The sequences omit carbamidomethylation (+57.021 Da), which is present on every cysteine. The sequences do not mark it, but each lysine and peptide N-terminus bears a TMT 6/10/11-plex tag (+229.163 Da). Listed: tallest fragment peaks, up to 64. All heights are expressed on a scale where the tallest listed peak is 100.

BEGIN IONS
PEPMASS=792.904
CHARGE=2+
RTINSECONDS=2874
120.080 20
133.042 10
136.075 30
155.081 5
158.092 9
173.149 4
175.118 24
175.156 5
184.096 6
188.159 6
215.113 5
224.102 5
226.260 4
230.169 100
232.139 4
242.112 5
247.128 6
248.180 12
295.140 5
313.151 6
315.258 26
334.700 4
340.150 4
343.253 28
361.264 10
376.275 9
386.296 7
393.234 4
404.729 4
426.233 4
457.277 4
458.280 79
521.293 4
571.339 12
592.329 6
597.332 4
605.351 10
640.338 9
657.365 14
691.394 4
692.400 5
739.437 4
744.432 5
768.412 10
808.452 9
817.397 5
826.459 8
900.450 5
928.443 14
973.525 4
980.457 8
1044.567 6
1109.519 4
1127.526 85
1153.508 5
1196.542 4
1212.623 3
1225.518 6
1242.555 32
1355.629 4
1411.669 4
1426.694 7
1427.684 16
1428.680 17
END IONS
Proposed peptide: IN[Deamidated]FYCPGSALGR, probability 99%
Modifications: deamidation on N2
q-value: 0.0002
Protein: FACT complex subunit SPT16 (SUPT16H, Q9Y5B9)
Position in protein: 570-581
Organism: Homo sapiens
Measured neutral mass: 1583.793 Da
Order taken from the database: P6-L10
Ions assigned: whole tag (230.169) | y10+ (1127.526) | b2+ (458.280) | y11+ (1242.555) | Y immonium (136.075) | b1+ (343.253) | a1+ (315.258) | y1+ (175.118) | F immonium (120.080) | b5+ (928.443) | y7+ (657.365) | b4+ (768.412) | C(cam) immonium (133.042) | b3+ (605.351) | y7-NH3+ (640.338) | y1-NH3+ (158.092) | y9+ (980.457) | y11-NH3+ (1225.518) | internal-PGSA (313.151) | y8+ (817.397) | a5+ (900.450) | internal-PG (155.081) | internal-PGS (242.112) | y2-NH3+ (215.113) | internal-PGS-H2O (224.102) | internal-PGSAL (426.233) | y2+ (232.139) | y10-H2O+ (1109.519)

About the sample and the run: The specimen is from Homo sapiens. The proteins underwent trypsin digestion. Instrument used: Orbitrap Fusion. Fragmentation used: HCD.